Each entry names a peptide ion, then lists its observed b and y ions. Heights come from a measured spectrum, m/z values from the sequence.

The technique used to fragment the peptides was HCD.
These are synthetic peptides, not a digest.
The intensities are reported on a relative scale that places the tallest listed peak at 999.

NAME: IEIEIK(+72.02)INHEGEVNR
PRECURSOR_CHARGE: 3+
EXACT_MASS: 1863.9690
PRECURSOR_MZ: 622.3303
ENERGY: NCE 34
m/z;intensidad;asignación
243.134;999;b2
175.119;981;y1
954.439;653;y8
1067.523;471;y9
634.323;446;y10++
690.865;380;y11++
811.928;360;y13++
840.396;309;y7
574.294;302;y5
755.386;265;y12++
703.337;250;y6
1267.639;242;y10
356.218;123;b3
388.230;121;y3
534.265;115;y9++
876.450;97;y14++
1380.723;95;y11
420.702;91;y7++
477.723;89;y8++
485.261;71;b4
289.162;65;y2
1509.766;47;y12
//

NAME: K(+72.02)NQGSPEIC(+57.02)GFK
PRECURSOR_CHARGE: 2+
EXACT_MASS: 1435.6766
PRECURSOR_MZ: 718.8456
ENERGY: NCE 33
m/z;intensidad;asignación
315.166;999;b2
147.113;514;y1
994.466;473;y9
351.203;374;y3
443.225;364;b3
294.181;158;y2
500.246;96;b4
//

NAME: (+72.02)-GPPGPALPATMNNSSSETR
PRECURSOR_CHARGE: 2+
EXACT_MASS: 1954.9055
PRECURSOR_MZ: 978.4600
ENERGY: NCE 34
m/z;intensidad;asignación
1294.569;999;y12
227.103;209;b2
381.177;200;b4
913.939;157;y18++
478.230;143;b5
276.167;131;y2
549.267;130;b6
175.119;127;y1
1407.653;108;y13
324.155;101;b3
1729.817;98;y17
1025.432;87;y9
1575.743;87;y15
1632.765;61;y16
1126.479;56;y10
894.391;54;y8
492.241;37;y4
666.305;30;y6
1478.690;29;y14
647.788;28;y12++
780.348;28;y7
1197.516;27;y11
579.273;23;y5
662.351;16;b7
//

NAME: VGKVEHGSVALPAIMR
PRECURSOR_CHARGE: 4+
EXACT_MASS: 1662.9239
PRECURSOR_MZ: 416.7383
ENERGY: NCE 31
m/z;intensidad;asignación
294.170;999;y5++
587.333;891;y5
490.281;765;y4
482.764;741;b10++
419.243;657;y3
175.119;655;y1
306.159;354;y2
539.306;352;b11++
157.097;348;b2
397.711;244;b8++
964.521;212;b10
447.246;163;b9++
210.125;64;y3++
354.195;50;b7++
794.416;50;b8
623.351;45;b13++
893.484;37;b9
522.292;30;y15+++
507.792;28;y10++
513.303;25;b5
497.278;21;b15+++
298.500;21;b9+++
576.321;19;y11++
650.362;17;b6
392.224;14;b12+++
700.417;11;y6
153.583;7;y2++
707.383;6;b7
1077.605;4;b11
587.833;3;b12++
//

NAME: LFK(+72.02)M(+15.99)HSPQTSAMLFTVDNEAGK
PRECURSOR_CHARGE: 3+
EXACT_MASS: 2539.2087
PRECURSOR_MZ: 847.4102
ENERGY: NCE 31
m/z;intensidad;asignación
980.468;999;y9
833.400;777;y8
633.284;647;y6
732.352;629;y7
518.257;429;y5
658.819;429;b11++
1093.552;328;y10
275.171;306;y3
147.113;251;y1
204.134;153;y2
832.402;148;b6
529.260;128;b8++
780.881;124;b13++
1224.593;119;y11
261.160;109;b2
623.300;107;b10++
461.276;105;b3
1295.630;97;y12
724.339;90;b12++
929.455;81;b7
1057.514;81;b8
745.370;81;b5
1040.477;74;y19++
579.784;63;b9++
1316.630;55;b11
547.280;53;y10++
1382.662;36;y13
1245.593;36;b10
1140.535;25;y20++
904.939;25;b15++
954.473;25;b16++
490.738;23;y9++
742.359;23;y14++
854.914;20;y16++
1158.561;18;b9
1447.671;18;b12
854.415;15;b14++
138.089;10;y3++
1483.710;6;y14
//

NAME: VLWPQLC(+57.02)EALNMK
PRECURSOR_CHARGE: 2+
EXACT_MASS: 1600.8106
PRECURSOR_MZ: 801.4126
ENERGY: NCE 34
m/z;intensidad;asignación
1203.586;999;y10
978.475;558;y8
865.391;405;y7
602.297;337;y10++
213.160;330;b2
576.317;271;y5
392.196;254;y3
147.113;228;y1
505.280;174;y4
1106.533;169;y9
278.153;169;y2
705.360;147;y6
695.336;86;y11++
1389.665;85;y11
399.239;39;b3
//